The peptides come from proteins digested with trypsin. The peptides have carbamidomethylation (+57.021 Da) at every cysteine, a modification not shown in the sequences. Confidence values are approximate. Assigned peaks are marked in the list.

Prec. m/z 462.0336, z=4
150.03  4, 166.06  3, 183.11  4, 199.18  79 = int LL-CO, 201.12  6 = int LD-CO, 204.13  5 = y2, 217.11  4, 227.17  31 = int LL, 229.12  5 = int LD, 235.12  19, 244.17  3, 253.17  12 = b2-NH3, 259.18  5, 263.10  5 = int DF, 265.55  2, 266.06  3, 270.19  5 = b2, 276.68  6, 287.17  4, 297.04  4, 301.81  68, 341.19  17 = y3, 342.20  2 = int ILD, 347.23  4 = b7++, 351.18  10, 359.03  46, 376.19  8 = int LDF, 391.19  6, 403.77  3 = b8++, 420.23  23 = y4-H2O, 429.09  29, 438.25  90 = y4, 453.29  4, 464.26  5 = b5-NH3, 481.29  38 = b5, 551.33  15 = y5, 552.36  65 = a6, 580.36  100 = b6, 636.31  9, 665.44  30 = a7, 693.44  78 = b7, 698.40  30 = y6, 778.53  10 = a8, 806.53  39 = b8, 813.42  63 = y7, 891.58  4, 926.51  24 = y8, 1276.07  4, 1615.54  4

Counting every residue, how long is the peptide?
17 amino acid residues.

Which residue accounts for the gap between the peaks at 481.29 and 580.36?
The residue mass of valine (V) is 99.07, which matches the gap of 99.07.

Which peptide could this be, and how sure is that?
1. LRPGGVLLILDFLPHGK: 99%

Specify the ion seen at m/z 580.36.
You are looking at b6 at m/z 580.36, which corresponds to the first 6 residues (LRPGGV), charge 1+.

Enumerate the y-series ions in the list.
y2, y3, y4, y5, y6, y7 and y8.

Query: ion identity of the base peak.
What appears at m/z 580.36 is b6, namely the first 6 residues (LRPGGV), charge 1+.

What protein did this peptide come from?
S-adenosyl-L-methionine-dependent methyltransferase (SMACR_06796, A0A8S8ZM04), residues 155 to 171.